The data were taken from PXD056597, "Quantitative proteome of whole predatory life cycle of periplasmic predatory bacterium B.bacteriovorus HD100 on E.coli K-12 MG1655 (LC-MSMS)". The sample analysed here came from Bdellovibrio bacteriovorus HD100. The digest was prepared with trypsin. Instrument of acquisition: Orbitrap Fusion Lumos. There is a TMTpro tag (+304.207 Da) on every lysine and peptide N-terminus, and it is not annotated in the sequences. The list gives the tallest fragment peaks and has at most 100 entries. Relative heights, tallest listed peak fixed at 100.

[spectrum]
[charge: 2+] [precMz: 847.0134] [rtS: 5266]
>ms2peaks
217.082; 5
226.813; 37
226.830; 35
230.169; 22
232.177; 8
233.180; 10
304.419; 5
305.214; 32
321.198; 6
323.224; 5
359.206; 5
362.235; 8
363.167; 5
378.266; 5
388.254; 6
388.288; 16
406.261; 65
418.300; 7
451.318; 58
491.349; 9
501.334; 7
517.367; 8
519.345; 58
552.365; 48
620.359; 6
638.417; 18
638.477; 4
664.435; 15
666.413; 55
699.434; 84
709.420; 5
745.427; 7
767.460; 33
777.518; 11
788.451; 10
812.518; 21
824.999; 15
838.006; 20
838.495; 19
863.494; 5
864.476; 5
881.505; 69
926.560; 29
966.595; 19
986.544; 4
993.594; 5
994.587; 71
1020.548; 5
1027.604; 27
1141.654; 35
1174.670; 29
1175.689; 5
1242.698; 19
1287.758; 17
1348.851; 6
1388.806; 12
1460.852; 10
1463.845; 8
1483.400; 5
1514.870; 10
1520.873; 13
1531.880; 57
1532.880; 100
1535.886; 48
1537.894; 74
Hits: {"TLFTNIFTK": 0.99}
Modifications: only the fixed ones
Cleavages seen: 8 of 8
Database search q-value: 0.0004
Organism: Bdellovibrio bacteriovorus
Residues whose order the peaks leave open: none
Ions assigned:
699.43  y3
994.59  b6
881.51  b5
406.26  b1
451.32  y1
519.35  b2
666.41  b3
552.37  y2
1141.65  b7
767.46  b4
305.21  tag ion
926.56  y5
1174.67  y7
1027.60  y6
812.52  y4
838.01  parent-H2O++
1242.70  b8
966.60  a6
838.50  parent-NH3++
638.42  a3
1287.76  y8
491.35  a2
501.33  b2-H2O
863.49  b5-H2O
363.17  internal FTN
864.48  b5-NH3
378.27  a1